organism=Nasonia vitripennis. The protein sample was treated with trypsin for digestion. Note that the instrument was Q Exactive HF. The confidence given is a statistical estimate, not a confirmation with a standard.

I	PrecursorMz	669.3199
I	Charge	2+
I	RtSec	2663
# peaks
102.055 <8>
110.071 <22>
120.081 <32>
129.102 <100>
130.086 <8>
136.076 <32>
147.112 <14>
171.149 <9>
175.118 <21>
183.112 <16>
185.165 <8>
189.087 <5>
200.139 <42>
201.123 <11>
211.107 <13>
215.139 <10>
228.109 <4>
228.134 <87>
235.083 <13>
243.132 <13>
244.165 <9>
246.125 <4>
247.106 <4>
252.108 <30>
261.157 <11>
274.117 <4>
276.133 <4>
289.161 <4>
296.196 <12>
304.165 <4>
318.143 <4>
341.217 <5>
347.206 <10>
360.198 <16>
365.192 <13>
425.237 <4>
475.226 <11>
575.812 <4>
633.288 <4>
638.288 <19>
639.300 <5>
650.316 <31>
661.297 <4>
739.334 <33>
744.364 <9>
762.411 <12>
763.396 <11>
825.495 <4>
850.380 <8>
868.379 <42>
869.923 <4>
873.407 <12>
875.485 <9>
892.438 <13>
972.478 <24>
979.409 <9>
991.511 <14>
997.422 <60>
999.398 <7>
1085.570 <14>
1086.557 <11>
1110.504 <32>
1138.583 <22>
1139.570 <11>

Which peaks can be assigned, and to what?
mz,ion
102.055,imm(E)
136.076,imm(Y)
175.118,y1
200.139,a2
211.107,b2-17
215.139,int(IE-28)
228.134,b2
243.132,int(IE)
289.161,y2
341.217,b3
360.198,y3
475.226,y4
638.288,y5
739.334,y6
868.379,y7
979.409,y8-18
997.422,y8
1110.504,y9

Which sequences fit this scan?
LNIEETYDANR
Confidence: very high
Competing matches: none found
Another precursor seems to contribute: AKFVELPYENK [z=2] - y1 147.112, y2 261.157, b3 347.206, y5 650.316, y6 763.396, y7 892.438, y8 991.511